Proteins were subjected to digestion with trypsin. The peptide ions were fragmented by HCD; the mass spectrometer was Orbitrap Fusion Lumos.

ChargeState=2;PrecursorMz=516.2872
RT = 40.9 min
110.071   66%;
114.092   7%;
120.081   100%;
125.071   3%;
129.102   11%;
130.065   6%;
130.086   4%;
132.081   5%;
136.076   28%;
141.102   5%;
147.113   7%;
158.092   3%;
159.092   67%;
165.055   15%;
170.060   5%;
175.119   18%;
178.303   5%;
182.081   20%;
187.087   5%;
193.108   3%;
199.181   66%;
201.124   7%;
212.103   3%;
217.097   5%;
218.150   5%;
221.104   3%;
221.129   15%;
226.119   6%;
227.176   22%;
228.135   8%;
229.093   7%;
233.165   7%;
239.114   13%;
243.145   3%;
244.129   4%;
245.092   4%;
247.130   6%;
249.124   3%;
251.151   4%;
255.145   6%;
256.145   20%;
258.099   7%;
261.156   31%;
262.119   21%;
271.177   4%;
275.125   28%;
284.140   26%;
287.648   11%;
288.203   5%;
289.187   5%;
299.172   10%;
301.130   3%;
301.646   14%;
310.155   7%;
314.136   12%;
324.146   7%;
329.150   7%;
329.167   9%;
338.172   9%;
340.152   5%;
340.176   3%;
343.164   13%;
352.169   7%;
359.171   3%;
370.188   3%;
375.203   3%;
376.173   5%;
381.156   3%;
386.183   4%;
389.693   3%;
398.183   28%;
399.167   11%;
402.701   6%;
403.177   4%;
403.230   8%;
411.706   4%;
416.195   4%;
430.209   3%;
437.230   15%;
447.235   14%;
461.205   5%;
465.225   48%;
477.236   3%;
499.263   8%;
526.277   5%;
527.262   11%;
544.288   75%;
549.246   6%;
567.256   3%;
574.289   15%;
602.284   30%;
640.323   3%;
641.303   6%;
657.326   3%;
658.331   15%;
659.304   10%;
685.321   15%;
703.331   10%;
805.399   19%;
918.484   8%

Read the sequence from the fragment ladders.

Precursor neutral mass is 1030.560 Da (m/z 516.2872, charge state 2+).

Reading from the C-terminal end, the y series starts at water plus a proton (19.018):
y1 147.113: +128.095 = K
y2 261.156: +114.043 = N
y3 447.235: +186.079 = W
y4 544.288: +97.053 = P
y5 658.331: +114.043 = N
y6 805.399: +147.068 = F
y7 918.484: +113.085 = L/I
Spacing between the final y ion and MH+: 113.08 = L/I

The assignment is ILFNPWNK, and calculation gives its mass as 1030.560 Da. The steps do not tell L from I, so the letters chosen there are not shown by the ladders.

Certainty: high, 99%
Peaks accounted for:
y1: 147.113
y2: 261.156
y3: 447.235
y4: 544.288
y5: 658.331
y6: 805.399
y7: 918.484
b2: 227.176
y1-18: 129.102
y1-17: 130.086
y2-18: 243.145
y2-17: 244.129
y3-17: 430.209
y4-18: 526.277
y4-17: 527.262
y5-17: 641.303
a2: 199.181
FNP internal: 359.171
LFN internal: 375.203
NPW internal: 398.183
immonium F: 120.081
immonium W: 159.092